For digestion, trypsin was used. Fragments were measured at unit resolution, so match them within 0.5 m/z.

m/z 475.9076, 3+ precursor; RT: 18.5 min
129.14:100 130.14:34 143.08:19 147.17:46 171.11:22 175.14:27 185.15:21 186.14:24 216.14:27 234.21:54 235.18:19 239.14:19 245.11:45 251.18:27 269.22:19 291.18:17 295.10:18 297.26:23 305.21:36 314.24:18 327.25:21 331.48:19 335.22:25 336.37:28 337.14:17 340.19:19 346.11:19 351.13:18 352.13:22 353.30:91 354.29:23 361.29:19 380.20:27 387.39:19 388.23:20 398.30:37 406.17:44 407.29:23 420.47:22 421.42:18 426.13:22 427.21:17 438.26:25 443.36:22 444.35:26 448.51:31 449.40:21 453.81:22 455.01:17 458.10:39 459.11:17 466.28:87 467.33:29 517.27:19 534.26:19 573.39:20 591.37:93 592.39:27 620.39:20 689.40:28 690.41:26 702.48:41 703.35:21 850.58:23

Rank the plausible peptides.
NTHLPGSQGQTASK
Reliability: 0.99

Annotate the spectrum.
y1 at 147.17 | y2 at 234.21 | y3 at 305.21 | y4 at 406.17 | y5 at 534.26 | y6 at 591.37 | b2 at 216.14 | b3 at 353.30 | b4 at 466.28 | b6 at 620.39 | y1-H2O at 129.14 | y4-H2O at 388.23 | y5-NH3 at 517.27 | y6-H2O at 573.39 | b3-H2O at 335.22 | b7-H2O at 689.40 | b4 13C at 467.33 | y6 13C at 592.39

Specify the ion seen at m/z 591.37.
m/z 591.37: y6, the last 6 residues (GQTASK), charge 1+.

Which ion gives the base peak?
The ion y1-H2O accounts for m/z 129.14: the last residue (K), charge 1+ after loss of water.

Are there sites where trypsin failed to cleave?
The peptide contains none.